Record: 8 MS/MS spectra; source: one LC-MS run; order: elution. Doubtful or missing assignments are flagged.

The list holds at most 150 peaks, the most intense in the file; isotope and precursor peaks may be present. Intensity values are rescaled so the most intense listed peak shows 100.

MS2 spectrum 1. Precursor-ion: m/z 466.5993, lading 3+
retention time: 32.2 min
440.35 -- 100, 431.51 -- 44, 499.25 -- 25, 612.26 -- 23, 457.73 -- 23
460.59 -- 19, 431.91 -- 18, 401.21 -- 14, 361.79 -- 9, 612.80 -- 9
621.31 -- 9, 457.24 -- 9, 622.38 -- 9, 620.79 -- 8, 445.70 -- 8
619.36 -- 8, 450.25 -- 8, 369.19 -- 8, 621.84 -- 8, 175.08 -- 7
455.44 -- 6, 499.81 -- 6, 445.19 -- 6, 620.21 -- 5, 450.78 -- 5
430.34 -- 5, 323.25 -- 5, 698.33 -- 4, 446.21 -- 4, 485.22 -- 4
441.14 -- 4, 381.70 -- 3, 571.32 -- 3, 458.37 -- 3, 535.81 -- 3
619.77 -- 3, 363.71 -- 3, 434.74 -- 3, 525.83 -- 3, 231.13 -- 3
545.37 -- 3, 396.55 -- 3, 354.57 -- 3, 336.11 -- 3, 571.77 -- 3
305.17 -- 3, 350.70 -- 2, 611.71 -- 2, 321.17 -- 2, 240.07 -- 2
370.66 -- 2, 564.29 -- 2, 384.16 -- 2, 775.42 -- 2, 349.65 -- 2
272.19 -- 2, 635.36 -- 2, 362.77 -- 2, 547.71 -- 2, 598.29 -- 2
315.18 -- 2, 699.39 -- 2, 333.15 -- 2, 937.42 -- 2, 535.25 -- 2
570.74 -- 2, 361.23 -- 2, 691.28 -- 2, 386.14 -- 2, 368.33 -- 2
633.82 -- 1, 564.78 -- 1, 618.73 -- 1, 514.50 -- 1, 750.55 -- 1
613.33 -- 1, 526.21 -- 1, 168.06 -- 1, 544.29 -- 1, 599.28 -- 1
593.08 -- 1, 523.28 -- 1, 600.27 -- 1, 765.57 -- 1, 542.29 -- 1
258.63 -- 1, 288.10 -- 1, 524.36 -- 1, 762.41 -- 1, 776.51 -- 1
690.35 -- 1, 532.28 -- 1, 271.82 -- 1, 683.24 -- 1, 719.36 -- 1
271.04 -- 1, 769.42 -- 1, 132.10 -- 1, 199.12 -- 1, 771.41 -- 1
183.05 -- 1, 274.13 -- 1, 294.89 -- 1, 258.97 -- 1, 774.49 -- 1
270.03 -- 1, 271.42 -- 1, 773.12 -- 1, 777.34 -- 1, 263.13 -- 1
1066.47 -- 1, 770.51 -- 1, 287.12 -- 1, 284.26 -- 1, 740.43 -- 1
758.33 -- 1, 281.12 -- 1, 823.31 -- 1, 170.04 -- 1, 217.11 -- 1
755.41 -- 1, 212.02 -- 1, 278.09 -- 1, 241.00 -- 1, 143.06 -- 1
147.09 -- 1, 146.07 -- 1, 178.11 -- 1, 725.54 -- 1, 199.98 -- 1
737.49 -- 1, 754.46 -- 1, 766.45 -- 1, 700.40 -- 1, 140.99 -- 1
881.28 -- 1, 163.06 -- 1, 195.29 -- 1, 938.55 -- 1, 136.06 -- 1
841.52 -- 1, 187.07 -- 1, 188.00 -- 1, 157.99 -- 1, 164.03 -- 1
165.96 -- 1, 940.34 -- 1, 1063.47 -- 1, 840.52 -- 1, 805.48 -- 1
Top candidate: no peptide assigned

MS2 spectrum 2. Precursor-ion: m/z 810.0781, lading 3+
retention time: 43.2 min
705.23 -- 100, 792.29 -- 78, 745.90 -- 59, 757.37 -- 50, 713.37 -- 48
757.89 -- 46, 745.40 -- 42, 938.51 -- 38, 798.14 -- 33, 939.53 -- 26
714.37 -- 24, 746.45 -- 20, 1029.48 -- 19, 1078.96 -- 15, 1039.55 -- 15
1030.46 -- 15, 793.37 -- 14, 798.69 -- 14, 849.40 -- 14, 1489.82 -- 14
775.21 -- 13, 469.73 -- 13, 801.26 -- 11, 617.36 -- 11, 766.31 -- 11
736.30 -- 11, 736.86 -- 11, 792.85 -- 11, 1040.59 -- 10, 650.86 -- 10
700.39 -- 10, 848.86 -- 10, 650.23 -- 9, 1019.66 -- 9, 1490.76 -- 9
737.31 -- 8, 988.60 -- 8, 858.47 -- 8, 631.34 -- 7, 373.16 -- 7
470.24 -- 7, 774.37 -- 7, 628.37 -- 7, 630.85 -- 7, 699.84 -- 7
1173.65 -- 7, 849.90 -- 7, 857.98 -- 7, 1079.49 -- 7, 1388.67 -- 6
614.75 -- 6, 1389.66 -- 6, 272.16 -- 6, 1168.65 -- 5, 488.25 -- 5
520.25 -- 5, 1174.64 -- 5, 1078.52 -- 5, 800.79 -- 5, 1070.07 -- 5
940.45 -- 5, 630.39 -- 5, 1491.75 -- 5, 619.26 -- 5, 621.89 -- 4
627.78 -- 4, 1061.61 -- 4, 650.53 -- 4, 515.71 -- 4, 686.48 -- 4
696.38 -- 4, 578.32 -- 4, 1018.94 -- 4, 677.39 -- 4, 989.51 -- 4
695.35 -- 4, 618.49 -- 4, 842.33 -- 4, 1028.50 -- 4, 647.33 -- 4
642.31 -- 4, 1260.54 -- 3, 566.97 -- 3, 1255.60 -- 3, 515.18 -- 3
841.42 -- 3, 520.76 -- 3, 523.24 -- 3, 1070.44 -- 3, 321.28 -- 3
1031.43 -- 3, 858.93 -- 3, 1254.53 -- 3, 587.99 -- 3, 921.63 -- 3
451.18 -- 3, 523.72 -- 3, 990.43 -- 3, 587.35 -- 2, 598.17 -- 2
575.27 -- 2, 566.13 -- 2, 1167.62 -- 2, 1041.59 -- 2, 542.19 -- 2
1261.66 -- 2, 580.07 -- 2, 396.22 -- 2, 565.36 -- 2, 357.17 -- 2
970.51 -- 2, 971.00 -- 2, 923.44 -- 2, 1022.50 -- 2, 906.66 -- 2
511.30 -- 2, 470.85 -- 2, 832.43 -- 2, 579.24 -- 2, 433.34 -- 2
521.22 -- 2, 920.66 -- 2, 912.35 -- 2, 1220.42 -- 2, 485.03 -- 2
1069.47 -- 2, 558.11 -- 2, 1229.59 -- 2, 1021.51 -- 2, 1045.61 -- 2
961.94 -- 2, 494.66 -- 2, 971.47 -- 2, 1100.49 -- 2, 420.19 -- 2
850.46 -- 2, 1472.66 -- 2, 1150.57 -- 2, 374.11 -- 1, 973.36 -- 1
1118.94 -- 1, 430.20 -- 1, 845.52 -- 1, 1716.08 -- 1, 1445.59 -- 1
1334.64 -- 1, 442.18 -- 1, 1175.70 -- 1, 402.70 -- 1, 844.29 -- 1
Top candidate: no reliable match

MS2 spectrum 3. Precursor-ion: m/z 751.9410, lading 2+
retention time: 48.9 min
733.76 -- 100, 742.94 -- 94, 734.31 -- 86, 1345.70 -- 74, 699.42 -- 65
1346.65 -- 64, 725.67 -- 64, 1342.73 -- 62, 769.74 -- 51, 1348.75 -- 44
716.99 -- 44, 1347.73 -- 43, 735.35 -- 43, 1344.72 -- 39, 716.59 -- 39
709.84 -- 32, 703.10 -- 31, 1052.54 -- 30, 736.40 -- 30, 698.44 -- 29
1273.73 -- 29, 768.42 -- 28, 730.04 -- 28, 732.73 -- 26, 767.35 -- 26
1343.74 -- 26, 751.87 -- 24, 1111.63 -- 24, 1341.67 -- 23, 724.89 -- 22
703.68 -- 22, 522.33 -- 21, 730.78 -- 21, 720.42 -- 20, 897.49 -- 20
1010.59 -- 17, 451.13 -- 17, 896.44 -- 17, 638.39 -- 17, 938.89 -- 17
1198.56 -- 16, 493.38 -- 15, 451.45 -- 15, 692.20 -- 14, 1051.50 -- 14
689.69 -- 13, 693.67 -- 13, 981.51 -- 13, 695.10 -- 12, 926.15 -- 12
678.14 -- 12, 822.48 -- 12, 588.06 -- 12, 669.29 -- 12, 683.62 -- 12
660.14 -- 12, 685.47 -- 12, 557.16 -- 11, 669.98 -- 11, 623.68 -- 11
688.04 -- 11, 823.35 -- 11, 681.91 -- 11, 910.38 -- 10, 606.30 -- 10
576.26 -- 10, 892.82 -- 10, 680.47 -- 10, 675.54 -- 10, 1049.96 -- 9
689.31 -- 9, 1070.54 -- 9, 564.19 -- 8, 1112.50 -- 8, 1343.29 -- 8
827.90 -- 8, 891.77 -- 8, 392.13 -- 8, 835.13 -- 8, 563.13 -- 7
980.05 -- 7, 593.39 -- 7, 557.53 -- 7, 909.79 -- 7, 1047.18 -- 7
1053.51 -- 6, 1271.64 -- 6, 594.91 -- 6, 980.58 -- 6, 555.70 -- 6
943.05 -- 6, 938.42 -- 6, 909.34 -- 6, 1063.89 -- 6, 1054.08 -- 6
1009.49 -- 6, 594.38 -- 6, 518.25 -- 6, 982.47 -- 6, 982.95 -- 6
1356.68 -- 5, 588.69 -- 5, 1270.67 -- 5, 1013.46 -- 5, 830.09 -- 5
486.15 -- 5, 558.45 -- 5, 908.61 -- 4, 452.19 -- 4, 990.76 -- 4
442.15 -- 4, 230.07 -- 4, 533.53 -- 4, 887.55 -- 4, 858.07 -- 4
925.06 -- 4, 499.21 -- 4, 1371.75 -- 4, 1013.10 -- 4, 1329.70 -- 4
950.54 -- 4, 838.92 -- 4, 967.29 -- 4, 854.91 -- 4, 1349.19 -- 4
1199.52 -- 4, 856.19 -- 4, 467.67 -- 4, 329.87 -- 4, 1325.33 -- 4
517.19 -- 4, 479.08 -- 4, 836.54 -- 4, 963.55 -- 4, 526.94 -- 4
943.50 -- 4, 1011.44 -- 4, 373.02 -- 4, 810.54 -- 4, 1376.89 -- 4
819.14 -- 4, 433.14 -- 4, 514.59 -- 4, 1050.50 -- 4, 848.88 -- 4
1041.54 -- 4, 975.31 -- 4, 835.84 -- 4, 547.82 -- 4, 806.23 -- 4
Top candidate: [TMTpro]-STLESSAAK[TMTpro] with an M+1 precursor (90%)
What each peak is:
- 392.13: b1
- 451.13: y1
- 493.38: b2
- 522.33: y2
- 593.39: y3
- 606.30: b3
- 680.47: y4
- 767.35: y5
- 822.48: b5
- 896.44: y6
- 909.34: b6
- 980.58: b7
- 1009.49: y7
- 1051.50: b8

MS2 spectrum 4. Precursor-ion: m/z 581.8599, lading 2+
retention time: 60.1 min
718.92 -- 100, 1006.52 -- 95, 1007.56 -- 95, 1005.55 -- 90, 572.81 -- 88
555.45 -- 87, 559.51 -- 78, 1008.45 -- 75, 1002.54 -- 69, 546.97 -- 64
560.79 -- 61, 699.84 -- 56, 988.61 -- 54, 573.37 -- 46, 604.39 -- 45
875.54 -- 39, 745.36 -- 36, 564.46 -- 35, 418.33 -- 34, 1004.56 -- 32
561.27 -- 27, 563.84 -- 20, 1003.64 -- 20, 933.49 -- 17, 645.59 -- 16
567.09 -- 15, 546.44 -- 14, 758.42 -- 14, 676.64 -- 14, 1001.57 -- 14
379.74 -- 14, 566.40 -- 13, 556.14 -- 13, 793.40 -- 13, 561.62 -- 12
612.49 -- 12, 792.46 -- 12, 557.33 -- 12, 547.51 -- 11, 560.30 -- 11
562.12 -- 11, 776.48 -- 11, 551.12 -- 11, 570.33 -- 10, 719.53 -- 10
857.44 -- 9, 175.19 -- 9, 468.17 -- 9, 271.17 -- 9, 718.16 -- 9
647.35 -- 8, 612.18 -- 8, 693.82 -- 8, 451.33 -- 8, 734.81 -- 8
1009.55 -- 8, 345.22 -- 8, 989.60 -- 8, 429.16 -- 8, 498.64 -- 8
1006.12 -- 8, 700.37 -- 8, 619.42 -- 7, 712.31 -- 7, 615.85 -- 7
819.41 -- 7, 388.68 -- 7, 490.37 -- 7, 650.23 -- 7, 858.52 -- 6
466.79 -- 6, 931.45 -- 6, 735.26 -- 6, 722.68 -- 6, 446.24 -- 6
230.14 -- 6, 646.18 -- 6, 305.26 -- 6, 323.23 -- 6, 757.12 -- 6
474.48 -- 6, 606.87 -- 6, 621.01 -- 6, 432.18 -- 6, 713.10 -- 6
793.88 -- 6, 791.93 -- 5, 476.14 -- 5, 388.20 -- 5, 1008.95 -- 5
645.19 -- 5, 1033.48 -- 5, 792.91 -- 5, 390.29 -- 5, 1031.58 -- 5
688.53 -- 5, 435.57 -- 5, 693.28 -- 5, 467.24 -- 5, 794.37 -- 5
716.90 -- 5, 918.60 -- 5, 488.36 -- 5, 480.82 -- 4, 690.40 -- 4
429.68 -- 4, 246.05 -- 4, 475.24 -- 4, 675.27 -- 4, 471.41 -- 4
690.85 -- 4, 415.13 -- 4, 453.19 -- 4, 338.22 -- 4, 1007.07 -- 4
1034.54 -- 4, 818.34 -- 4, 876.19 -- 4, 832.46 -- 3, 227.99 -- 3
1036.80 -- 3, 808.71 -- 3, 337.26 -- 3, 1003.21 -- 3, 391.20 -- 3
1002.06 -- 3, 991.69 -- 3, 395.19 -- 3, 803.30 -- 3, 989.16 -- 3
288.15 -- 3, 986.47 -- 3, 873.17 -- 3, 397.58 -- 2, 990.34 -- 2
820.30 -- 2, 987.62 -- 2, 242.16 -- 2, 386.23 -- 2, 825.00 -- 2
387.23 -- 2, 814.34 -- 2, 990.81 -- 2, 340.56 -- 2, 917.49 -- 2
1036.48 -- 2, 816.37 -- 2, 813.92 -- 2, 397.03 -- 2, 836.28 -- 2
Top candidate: [TMTpro]-IQETVLR (55%) / [TMTpro]-LLADTGLR (5%)
What each peak is (top candidate):
- 175.19: y1
- 271.17: y2-NH3
- 288.15: y2
- 390.29: a1
- 418.33: b1
- 488.36: y4
- 546.44: b2
- 572.81: precursor-H2O++
- 647.35: a3
- 745.36: y6
- 758.42: b4-H2O
- 776.48: b4
- 857.44: b5-H2O
- 875.54: b5
- 988.61: b6

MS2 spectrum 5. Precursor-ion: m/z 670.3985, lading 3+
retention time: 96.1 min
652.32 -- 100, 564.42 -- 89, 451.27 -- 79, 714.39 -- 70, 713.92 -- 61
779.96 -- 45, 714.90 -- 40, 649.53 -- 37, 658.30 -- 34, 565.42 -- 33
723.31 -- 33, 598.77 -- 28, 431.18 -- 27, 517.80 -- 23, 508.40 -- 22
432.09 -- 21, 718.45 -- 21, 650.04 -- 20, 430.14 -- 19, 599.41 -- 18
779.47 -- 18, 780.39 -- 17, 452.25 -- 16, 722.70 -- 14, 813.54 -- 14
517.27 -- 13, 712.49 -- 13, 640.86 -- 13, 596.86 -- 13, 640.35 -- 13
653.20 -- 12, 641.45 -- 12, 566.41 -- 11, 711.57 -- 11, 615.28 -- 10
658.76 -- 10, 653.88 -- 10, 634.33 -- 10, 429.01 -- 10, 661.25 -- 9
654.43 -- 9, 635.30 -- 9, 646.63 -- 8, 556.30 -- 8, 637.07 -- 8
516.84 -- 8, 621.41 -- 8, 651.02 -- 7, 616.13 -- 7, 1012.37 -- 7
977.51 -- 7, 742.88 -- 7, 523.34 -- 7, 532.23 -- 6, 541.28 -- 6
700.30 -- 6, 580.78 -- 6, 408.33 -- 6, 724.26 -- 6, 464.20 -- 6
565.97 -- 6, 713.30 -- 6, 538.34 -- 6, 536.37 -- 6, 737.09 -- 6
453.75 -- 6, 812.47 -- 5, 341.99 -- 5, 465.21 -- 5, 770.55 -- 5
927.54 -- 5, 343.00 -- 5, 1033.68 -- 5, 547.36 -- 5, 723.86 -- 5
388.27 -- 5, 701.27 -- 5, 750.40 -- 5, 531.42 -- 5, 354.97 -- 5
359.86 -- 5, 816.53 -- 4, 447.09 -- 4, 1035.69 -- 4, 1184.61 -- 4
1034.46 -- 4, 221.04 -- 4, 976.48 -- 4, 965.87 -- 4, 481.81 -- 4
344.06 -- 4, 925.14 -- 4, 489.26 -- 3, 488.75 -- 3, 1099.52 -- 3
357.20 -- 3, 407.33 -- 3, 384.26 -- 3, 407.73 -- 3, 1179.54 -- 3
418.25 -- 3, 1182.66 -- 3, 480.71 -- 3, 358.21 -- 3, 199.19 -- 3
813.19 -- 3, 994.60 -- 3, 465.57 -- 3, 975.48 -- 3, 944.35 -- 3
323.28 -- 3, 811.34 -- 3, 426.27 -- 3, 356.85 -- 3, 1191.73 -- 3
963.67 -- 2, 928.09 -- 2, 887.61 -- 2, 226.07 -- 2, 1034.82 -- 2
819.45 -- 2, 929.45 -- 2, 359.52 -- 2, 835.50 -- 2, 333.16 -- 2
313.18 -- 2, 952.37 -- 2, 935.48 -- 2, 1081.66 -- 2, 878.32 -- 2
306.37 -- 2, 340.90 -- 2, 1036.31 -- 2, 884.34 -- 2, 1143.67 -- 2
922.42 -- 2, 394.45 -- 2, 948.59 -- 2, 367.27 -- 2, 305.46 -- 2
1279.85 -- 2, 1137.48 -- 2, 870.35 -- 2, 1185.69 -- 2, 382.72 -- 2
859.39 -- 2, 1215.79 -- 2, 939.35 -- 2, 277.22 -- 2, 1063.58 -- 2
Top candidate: [TMTpro]-M[Oxidation]AGK[TMTpro]WVGFGK[TMTpro] (65%) / [TMTpro]-M[Oxidation]AGK[TMTpro]WVFGGK[TMTpro] (10%)
What each peak is (top candidate):
- 451.27: y1
- 508.40: y2
- 523.34: b2
- 640.35: b6-H2O++
- 649.53: b6++
- 712.49: y4
- 713.30: y4 isotope
- 779.47: y9++

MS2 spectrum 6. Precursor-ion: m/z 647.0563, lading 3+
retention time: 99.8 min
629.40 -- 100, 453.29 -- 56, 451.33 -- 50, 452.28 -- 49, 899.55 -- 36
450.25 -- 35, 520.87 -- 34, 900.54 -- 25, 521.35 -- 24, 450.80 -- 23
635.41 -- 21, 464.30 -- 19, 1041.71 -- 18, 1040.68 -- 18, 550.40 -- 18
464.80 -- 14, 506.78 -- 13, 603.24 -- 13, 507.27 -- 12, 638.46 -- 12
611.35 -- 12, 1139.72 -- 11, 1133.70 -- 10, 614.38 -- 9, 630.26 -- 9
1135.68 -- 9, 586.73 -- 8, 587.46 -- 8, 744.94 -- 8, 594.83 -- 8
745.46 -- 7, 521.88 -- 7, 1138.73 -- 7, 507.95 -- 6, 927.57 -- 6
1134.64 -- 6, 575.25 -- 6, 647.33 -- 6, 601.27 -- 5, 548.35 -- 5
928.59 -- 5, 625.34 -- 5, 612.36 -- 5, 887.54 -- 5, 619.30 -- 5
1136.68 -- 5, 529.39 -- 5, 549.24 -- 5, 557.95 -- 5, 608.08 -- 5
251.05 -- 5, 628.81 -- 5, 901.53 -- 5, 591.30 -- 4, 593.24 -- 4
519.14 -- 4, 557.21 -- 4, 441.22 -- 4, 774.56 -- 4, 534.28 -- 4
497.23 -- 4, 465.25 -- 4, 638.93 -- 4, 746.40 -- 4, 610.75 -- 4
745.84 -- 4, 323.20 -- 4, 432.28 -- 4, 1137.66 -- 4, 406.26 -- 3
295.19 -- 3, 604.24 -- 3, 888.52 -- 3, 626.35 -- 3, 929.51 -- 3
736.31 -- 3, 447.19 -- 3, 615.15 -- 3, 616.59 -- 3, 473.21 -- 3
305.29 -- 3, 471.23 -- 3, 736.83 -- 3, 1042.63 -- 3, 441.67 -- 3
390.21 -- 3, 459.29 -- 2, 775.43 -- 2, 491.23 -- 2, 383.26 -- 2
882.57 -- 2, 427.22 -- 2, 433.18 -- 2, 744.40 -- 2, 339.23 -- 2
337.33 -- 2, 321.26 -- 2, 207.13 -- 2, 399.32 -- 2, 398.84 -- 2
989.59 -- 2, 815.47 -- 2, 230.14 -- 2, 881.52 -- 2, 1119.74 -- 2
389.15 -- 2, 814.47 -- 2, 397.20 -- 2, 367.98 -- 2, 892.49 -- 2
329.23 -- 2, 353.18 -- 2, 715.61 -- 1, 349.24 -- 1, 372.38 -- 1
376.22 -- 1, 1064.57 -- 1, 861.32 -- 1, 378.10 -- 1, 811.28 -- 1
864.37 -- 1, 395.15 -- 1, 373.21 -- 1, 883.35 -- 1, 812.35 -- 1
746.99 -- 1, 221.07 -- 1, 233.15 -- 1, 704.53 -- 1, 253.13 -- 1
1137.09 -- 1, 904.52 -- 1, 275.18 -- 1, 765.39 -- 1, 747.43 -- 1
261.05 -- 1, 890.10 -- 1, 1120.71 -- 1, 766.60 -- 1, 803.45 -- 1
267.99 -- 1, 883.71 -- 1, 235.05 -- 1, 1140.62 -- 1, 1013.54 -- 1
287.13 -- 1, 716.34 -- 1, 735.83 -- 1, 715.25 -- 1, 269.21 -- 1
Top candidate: no peptide assigned

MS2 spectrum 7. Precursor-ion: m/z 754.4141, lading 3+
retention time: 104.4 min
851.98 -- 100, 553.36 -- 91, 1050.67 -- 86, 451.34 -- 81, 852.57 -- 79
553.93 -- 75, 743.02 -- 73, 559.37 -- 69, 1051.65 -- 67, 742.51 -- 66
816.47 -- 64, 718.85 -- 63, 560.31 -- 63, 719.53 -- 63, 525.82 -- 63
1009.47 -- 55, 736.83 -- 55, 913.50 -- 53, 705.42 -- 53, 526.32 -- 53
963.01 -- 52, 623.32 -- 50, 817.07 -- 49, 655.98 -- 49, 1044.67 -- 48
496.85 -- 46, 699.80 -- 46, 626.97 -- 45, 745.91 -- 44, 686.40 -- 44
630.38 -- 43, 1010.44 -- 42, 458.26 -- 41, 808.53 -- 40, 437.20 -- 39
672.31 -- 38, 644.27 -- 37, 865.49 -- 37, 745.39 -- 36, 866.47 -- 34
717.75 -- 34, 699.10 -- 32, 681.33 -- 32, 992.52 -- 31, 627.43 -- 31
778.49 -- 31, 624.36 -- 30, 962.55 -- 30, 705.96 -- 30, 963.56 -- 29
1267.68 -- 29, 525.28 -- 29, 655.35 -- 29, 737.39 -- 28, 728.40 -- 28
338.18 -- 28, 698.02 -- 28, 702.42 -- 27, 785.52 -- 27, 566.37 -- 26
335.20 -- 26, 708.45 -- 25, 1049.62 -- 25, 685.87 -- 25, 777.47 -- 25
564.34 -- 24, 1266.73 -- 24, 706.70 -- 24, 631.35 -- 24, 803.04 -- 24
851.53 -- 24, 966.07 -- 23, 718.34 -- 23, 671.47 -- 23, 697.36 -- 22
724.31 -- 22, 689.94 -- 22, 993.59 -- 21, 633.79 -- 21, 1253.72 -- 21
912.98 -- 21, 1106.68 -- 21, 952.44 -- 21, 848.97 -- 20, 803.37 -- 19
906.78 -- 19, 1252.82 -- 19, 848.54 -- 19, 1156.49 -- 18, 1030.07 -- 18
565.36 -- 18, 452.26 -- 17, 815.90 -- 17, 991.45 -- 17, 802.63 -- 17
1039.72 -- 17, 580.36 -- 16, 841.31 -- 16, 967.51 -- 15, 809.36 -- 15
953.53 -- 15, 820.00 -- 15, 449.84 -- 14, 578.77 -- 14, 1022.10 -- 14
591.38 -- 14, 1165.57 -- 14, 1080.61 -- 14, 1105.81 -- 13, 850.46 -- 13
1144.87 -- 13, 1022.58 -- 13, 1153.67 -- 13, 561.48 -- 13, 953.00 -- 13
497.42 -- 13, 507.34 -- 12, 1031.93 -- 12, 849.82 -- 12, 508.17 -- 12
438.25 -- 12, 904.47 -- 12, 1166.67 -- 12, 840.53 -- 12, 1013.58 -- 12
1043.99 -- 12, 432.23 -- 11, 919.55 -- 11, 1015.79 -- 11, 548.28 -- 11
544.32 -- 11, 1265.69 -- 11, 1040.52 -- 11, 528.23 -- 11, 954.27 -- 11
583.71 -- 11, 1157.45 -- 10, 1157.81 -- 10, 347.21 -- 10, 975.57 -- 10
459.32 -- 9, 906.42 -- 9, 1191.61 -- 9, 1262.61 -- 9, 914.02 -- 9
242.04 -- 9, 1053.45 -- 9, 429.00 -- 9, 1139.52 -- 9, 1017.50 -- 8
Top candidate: unassigned

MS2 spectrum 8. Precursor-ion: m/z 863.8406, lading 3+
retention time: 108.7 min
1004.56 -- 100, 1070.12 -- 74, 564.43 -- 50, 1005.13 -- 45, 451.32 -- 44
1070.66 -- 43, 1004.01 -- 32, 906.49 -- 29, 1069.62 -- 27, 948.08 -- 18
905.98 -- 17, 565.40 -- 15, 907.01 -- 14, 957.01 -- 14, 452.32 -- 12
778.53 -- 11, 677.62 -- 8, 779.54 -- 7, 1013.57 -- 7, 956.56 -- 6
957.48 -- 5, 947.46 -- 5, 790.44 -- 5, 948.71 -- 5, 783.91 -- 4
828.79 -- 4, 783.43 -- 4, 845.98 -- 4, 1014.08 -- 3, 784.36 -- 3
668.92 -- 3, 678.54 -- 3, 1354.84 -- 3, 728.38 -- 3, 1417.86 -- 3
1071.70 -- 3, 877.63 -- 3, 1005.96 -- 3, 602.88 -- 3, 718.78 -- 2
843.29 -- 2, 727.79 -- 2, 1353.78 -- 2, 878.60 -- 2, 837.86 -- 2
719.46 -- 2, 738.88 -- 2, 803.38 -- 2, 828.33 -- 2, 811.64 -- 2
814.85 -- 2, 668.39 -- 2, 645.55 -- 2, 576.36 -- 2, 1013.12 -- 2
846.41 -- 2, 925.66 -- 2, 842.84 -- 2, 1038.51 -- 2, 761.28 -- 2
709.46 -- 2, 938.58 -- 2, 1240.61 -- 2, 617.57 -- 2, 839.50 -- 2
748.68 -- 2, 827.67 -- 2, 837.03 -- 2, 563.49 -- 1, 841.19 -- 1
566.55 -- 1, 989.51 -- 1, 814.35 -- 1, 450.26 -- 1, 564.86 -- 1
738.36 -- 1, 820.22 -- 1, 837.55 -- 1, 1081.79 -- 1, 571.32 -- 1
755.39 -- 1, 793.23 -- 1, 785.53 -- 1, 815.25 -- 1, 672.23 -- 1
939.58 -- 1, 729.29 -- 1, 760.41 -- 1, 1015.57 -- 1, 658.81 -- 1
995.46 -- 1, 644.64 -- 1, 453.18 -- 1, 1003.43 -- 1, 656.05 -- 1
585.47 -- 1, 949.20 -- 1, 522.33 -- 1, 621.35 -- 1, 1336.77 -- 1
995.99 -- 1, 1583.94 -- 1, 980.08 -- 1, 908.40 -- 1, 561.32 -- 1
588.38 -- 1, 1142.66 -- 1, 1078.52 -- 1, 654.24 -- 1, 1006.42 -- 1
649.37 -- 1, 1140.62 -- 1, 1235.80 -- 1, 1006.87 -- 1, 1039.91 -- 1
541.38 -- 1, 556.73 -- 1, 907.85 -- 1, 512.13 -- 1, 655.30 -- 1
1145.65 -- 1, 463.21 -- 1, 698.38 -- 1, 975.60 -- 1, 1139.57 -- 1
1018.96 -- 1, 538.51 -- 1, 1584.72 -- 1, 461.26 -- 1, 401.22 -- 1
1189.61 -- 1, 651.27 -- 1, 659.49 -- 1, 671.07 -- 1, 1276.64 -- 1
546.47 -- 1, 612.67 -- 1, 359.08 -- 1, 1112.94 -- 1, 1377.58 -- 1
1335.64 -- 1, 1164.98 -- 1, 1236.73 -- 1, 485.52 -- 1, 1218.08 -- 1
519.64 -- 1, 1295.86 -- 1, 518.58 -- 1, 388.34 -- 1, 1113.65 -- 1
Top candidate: no reliable match

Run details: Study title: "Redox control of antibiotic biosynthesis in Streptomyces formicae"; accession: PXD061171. Biological source: Streptomyces formicae. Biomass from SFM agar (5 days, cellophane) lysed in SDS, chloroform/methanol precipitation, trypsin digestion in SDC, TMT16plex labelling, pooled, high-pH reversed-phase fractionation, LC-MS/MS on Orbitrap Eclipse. Experimental condition: material: whole-cell biomass; medium: SFM agar; time: 5 days growth. The peptides result from digestion with trypsin. Instrument and fragmentation method: Orbitrap Eclipse, CID. Fragment m/z values are accurate only to about 0.5.